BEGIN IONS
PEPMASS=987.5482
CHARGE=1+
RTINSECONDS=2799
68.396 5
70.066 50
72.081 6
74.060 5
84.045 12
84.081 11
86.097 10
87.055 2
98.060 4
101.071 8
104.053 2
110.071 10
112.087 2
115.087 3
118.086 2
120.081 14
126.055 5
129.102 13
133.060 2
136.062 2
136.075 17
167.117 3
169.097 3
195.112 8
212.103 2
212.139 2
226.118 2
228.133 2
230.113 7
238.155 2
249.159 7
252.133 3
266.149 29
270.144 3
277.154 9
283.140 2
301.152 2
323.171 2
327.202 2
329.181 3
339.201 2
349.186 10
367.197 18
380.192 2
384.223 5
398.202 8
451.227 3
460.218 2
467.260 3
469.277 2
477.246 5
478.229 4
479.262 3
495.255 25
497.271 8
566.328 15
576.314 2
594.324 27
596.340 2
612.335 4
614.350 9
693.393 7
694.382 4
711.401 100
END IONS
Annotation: y1 118.09, y6 614.35, y7 711.40, b2 277.15, y3-H2O 327.20, y6-H2O 596.34, y7-H2O 693.39, y7-NH3 694.38, a2 249.16, int. PP-CO 167.12, int. PA 169.10, int. PP 195.11, int. TQ-H2O 212.10, int. QV 228.13, int. TQ 230.11, int. PAT-H2O 252.13, int. PPA 266.15, int. PAT 270.14, int. ATQ-H2O 283.14, int. ATQ 301.15, int. TQV 329.18, int. PPAT 367.20, int. PATQ 398.20, int. PPATQ 495.26, int. PATQV 497.27, int. PPATQV 594.32, imm(P) 70.07, imm(V) 72.08, imm(T) 74.06, imm(Q-NH3) 84.05, imm(L/I) 86.10, imm(Q) 101.07, imm(Y) 136.08
Sequence: YLPPATQVV
Estimated confidence: 0.90
Modifications: none
Elemental formula: C47H74N10O13
Calculated mass: 986.5437 Da
Matched intensity: 73%
Backbone bonds with an ion: 3 of 8
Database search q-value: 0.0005
Protein match: Eukaryotic initiation factor 4A-III (EIF4A3, P38919)
Protein positions: 207-215
Organism: Homo sapiens
Neutral mass: 986.541 Da
Order taken from the database: Y1-L2, P4-V8

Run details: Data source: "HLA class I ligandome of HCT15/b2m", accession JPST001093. The analysed material came from Homo sapiens. Note that the peptides were measured with no protease digestion. The data come from Q Exactive.